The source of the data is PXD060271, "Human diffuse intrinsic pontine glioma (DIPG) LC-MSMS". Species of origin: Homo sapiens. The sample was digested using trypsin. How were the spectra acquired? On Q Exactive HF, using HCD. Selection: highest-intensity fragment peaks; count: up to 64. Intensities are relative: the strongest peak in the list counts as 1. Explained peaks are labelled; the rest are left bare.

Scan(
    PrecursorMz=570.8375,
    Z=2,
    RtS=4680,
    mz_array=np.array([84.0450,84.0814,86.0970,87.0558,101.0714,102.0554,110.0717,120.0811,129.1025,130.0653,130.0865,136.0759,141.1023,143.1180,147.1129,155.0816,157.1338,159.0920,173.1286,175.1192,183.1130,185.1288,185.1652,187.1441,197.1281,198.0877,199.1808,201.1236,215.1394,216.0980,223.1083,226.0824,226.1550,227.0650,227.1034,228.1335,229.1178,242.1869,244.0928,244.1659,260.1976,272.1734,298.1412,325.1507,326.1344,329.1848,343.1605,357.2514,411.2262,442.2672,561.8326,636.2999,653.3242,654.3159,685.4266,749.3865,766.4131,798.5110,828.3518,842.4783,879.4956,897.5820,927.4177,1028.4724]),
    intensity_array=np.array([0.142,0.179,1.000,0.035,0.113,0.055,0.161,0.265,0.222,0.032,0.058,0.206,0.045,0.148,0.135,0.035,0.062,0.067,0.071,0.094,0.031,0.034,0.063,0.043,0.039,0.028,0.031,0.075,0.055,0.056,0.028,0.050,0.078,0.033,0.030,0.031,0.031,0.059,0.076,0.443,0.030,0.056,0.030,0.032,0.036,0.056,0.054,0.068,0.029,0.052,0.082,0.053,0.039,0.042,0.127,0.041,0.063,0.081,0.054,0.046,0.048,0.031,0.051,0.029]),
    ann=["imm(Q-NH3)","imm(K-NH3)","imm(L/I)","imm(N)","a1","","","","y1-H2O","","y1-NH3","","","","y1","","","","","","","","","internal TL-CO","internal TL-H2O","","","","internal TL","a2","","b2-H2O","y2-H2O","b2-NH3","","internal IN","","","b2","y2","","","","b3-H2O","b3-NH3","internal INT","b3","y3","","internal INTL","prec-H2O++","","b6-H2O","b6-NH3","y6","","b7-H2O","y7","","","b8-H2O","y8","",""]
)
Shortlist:
- QDVINTLLPK - 99%
Formula: C51H89N13O16
Calculated mass: 1139.6550 Da
Mass error: +4.8 ppm
Backbone bonds with an ion: 6 of 9
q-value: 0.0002
Organism: Homo sapiens